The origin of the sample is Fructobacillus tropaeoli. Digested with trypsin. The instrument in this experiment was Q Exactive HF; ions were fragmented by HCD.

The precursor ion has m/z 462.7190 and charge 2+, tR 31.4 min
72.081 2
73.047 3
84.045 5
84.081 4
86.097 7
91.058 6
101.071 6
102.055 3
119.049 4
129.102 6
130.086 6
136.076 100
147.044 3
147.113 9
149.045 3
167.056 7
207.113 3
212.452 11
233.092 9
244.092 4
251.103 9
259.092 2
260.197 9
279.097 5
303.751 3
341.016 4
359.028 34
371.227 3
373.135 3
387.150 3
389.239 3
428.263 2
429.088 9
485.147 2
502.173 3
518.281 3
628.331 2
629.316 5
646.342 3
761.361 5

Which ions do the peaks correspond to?
147.113  y1
260.197  y2
389.239  y3
518.281  y4
646.342  y5
761.361  y6
279.097  b2
129.102  y1-H2O
130.086  y1-NH3
371.227  y3-H2O
628.331  y5-H2O
629.316  y5-NH3
251.103  a2
244.092  int DQ
259.092  int EE
373.135  int DQE
387.150  int QEE
84.045  E-H2O immonium
84.081  K-NH3 immonium
86.097  L/I immonium
101.071  Q immonium
102.055  E immonium
136.076  Y immonium

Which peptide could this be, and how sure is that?
1. YDQEELK [0.99]

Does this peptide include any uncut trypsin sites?
Zero.

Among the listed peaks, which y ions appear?
y1, y2, y3, y4, y5 and y6.

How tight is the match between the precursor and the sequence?
Calculated m/z: 462.7191; error: -0.2 ppm.

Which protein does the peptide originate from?
Peptide methionine sulfoxide reductase MsrB (msrB, A0A3F3H141), residues 4 to 10.